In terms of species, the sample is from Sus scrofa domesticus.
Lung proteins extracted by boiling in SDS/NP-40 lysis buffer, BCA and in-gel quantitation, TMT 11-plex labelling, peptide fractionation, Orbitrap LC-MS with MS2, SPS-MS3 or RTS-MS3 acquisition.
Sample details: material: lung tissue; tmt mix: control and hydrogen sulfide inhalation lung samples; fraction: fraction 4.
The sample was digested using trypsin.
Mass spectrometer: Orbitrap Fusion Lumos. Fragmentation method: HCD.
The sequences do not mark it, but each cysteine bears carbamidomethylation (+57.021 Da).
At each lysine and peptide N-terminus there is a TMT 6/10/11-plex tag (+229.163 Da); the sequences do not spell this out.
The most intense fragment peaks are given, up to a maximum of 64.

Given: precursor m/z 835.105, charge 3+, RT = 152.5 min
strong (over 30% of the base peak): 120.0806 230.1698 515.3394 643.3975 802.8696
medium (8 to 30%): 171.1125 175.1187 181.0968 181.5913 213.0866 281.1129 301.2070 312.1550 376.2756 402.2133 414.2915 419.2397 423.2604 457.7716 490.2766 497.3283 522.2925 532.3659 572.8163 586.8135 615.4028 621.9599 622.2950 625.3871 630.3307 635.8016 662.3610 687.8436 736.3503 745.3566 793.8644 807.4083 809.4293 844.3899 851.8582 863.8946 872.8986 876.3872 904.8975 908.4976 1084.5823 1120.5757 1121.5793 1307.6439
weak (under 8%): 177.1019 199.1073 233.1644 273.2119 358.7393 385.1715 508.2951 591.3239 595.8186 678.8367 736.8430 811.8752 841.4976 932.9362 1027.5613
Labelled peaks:
  120.0806 immonium F
  643.3975 b4
  230.1698 tag ion
  515.3394 b3
  1121.5793 y10 iso1
  1120.5757 y10
  908.4976 y8
  414.2915 b2
  301.2070 b1
  402.2133 y3-NH3
  312.1550 PDV internal
  809.4293 y7
  625.3871 b4-H2O
  497.3283 b3-H2O
  419.2397 y3
  175.1187 y1
  615.4028 a4
  1084.5823 b9
  662.3610 y6
  490.2766 y4
  591.3239 y5
  385.1715 PTAD internal
  841.4976 b6
  1027.5613 b8
  273.2119 a1
Shortlist:
1. ALTQPTADGLGEPDVFATAPFR: confident, 99%
Molecular formula: C110[13C]4H176N27[15N]O35
Calculated mass: 2502.2957 Da
Explained intensity: 49%
Backbone bonds with an ion: 15 of 21
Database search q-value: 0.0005
Order not fixed by the main ion series: P5-T6, A7-D8, L10-E12, P13-D14, P20-F21